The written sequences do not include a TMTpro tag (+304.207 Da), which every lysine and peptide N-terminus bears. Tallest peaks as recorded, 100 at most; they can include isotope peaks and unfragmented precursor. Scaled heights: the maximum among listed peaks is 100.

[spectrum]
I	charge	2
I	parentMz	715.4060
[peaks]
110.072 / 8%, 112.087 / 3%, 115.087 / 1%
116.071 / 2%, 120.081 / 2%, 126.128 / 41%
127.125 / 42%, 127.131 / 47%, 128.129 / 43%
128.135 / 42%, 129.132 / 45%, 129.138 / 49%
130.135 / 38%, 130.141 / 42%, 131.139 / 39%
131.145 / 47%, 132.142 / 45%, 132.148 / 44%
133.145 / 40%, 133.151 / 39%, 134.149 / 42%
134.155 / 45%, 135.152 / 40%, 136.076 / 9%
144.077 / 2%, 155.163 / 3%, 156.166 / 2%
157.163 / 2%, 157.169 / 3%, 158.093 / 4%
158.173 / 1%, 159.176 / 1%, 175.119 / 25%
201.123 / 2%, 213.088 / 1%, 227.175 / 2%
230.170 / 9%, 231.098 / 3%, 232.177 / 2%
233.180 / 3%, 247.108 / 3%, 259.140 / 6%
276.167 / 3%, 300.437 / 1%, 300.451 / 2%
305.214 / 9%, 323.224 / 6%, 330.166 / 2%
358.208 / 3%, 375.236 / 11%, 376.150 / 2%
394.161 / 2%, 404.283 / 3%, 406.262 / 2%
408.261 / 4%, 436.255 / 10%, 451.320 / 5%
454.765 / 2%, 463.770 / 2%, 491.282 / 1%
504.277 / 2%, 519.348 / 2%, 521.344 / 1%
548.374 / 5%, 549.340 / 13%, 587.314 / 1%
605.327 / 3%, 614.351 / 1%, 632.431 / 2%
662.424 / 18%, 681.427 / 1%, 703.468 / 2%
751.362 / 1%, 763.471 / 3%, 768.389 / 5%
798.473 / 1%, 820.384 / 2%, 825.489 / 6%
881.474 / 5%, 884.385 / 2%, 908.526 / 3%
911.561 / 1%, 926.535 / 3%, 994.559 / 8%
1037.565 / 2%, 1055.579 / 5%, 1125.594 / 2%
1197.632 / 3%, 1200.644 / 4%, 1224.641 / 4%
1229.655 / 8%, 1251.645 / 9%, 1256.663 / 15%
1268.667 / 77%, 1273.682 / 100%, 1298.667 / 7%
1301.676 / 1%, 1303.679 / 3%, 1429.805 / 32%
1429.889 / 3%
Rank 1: MLLYTEVTR (99%)
Modifications: only the fixed ones
Formula: C58[13C]7H109N13[15N]2O18S
Calculated mass: 1428.7971 Da
Explained intensity: 74%
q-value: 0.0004
Neutral mass: 1428.797 Da
Ion assignments: 112.087 -> immonium R-NH3, 126.128 -> reporter, 127.125 -> reporter, 127.131 -> reporter, 128.129 -> reporter, 128.135 -> reporter, 129.132 -> reporter, 129.138 -> reporter, 130.135 -> reporter, 130.141 -> reporter, 131.139 -> reporter, 131.145 -> reporter, 132.142 -> reporter, 132.148 -> reporter, 133.145 -> reporter, 133.151 -> reporter, 134.149 -> reporter, 134.155 -> reporter, 135.152 -> reporter, 136.076 -> immonium Y, 158.093 -> y1-NH3, 175.119 -> y1, 259.140 -> y2-NH3, 276.167 -> y2, 305.214 -> tag ion, 330.166 -> internal TEV, 358.208 -> y3-NH3, 375.236 -> y3, 376.150 -> internal YTE-H2O, 394.161 -> internal YTE, 408.261 -> a1, 436.255 -> b1, 504.277 -> y4, 521.344 -> a2, 549.340 -> b2, 587.314 -> y5-H2O, 605.327 -> y5, 662.424 -> b3, 751.362 -> y6-NH3, 768.389 -> y6, 825.489 -> b4, 881.474 -> y7, 908.526 -> b5-H2O, 926.535 -> b5, 994.559 -> y8, 1037.565 -> b6-H2O, 1055.579 -> b6, 1429.805 -> p

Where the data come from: Organism: Homo sapiens. Enzymatic digestion was performed using trypsin. Instrument of acquisition: Q Exactive HF-X. Processing: isotope clusters collapsed and converted to charge 1; other peaks left as measured.